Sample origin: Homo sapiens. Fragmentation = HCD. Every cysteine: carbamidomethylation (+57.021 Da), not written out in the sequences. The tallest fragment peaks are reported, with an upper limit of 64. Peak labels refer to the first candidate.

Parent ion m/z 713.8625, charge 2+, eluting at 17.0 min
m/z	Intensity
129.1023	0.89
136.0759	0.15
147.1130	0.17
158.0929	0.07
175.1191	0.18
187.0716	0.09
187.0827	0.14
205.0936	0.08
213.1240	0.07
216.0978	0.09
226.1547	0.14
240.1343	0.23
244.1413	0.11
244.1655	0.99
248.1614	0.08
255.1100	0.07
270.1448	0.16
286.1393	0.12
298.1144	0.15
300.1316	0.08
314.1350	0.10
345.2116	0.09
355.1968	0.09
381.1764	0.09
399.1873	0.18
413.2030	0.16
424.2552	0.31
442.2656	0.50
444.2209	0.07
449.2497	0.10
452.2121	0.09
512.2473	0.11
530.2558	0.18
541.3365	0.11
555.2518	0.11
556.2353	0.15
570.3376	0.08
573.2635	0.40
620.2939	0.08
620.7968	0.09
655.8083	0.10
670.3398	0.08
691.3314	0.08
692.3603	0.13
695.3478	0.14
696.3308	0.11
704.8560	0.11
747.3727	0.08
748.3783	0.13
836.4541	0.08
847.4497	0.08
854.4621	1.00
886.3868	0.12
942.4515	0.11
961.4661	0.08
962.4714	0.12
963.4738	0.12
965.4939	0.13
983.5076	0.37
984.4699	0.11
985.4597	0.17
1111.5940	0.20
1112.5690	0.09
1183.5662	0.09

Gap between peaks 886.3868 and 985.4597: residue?
Observed 99.0729, residue mass 99.0684, matched to valine (V).

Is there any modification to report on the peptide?
Yes, modified as follows: carbamylation on the N-terminus.

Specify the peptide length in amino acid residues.
Its length is 13 residues.

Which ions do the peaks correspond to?
  147.1130 y1+
  244.1655 y2+
  345.2116 y3+
  442.2656 y4+
  541.3365 y5+
  854.4621 y8+
  983.5076 y9+
  1111.5940 y10+
  444.2209 b4+
  573.2635 b5+
  886.3868 b8+
  985.4597 b9+
  1183.5662 b11+
  129.1023 y1-H2O+
  226.1547 y2-H2O+
  424.2552 y4-H2O+
  836.4541 y8-H2O+
  965.4939 y9-H2O+
  298.1144 b3-H2O+
  555.2518 b5-H2O+
  556.2353 b5-NH3+
  704.8560 precursor-H2O++
  216.0978 int(SQ)
  314.1350 int(EPS)
  355.1968 int(KEP)
  413.2030 int(PSEV)

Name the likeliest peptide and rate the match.
[Carbamyl]-GSQKEPSEVPTPK
Posterior probability: 99%

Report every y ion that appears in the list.
y1, y2, y3, y4, y5, y8, y9 and y10.